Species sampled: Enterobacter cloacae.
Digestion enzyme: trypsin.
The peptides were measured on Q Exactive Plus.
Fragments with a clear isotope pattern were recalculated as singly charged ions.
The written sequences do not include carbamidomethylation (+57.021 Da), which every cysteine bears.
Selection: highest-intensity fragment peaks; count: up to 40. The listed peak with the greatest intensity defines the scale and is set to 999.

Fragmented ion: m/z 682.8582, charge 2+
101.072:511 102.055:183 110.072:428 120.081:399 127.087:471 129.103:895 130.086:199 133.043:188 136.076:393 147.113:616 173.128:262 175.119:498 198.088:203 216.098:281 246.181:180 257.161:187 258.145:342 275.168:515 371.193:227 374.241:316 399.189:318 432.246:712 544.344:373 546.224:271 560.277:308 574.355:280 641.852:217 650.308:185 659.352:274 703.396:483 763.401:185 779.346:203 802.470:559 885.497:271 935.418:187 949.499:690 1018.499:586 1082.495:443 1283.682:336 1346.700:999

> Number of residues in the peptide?
12 residues long.

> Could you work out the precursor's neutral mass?
Multiplying (m/z − 1.00728) by 2 gives a neutral mass of 1363.702 Da.

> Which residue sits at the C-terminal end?
Lysine, written K.

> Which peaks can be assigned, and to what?
101.07: a1
102.06: imm E
129.10: y1-H2O
130.09: y1-NH3
147.11: y1
198.09: b2-H2O
216.10: b2
257.16: y2-H2O
258.15: y2-NH3
275.17: y2
374.24: y3
399.19: b4-NH3
546.22: b5-NH3
574.36: y5
703.40: y6
802.47: y7
949.50: y8

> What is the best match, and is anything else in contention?
QSTVM[+15.9949]VESLVQK
Confidence in the match: 0.99

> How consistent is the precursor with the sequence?
Since the calculated m/z is 682.8581, the error works out to +0.1 ppm.

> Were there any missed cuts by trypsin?
None were missed.

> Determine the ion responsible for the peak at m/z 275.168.
The signal at m/z 275.168 corresponds to y2, namely the last 2 residues (QK), charge 1+.

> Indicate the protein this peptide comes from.
5'-methylthioadenosine/S-adenosylhomocysteine nucleosidase (mtnN, A0AA42U9K6), residues 217 to 228.